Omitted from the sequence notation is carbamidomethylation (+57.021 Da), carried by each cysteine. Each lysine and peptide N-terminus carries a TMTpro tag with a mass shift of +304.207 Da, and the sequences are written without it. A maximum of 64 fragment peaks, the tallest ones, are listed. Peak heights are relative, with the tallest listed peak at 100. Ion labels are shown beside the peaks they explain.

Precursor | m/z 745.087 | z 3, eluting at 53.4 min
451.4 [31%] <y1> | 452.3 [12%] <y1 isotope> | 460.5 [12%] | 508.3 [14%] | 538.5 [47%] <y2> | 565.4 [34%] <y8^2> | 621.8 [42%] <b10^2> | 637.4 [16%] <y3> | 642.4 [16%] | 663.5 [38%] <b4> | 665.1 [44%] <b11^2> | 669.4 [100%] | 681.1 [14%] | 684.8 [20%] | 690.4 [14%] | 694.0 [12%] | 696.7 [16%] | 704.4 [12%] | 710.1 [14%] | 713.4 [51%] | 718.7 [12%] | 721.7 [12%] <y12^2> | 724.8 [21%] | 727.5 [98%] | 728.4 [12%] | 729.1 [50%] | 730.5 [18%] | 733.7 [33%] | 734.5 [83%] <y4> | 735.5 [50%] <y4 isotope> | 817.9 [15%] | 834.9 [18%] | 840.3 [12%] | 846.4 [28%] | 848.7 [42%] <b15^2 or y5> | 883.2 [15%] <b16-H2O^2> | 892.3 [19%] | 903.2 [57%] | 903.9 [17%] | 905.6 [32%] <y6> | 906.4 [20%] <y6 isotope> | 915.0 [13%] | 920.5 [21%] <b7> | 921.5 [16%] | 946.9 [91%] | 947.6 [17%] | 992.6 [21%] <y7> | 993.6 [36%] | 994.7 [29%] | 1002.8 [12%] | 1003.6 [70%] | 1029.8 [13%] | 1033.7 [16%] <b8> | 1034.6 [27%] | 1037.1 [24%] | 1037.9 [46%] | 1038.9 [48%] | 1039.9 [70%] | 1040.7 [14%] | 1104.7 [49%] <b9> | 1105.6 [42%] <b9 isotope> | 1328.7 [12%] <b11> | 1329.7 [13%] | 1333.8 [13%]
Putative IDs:
- GSLTEGALAHSGNPVSK	high
Elemental formula: C84[13C]14H163N23[15N]4O31 | Monoisotopic mass: 2232.2359 Da | Matched intensity: 35% | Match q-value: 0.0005 | Protein: LIM and calponin homology domains-containing protein 1 (LIMCH1, Q9UPQ0) | Residues: 897-913 | Protein's organism: Homo sapiens | Neutral mass: 2232.239 Da | Stretches of unproven order: G1-T4, G6-A7, G12-N13

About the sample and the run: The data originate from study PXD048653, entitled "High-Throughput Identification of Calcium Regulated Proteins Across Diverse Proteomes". Sampled organism(s): Homo sapiens. Digestion was done with trypsin. Instrument used: Orbitrap Eclipse. Fragmentation used: CID. Expect fragment mass errors of up to 0.5 m/z.